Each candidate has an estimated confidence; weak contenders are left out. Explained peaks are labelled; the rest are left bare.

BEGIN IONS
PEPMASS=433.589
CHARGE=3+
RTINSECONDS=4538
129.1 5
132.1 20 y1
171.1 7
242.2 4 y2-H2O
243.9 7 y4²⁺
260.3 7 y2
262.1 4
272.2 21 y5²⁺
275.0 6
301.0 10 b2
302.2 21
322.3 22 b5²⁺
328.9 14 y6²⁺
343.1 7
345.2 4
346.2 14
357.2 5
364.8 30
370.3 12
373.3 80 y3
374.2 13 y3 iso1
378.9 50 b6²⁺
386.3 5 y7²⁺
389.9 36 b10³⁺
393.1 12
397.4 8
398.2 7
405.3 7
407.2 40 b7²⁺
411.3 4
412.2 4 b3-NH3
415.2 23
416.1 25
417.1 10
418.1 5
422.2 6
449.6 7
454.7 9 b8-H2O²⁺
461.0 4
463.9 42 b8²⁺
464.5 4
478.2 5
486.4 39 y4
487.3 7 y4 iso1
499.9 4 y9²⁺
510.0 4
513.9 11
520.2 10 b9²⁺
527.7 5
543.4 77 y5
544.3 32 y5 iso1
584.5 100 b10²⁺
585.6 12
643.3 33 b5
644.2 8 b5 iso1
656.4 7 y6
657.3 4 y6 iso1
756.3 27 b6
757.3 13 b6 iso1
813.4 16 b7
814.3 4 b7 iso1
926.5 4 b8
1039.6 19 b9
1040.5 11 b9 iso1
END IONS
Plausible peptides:
#1 YHQVDIGLIKL - 99%
Formula: C61H99N15O16
Theoretical neutral mass: 1297.7394 Da
Intensity explained: 74%
Bond coverage: 8 of 10
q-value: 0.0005
From protein: Haptoglobin-related protein (HPR, P00739)
Protein positions: 184-194
Species: Homo sapiens
Observed mass: 1297.745 Da
Peptide ends: one end was not made by the enzyme
Stretches of unproven order: Y1-H2, Q3-V4

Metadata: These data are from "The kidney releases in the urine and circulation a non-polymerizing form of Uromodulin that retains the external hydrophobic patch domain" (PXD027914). The sample derives from Homo sapiens. The sample: method: Orbitrap Fusion Lumos, chymotrypsin digest, CID. Proteolytic enzyme: chymotrypsin. Tandem mass spectra were obtained by CID. MS2 resolution: low (0.5 m/z tolerance).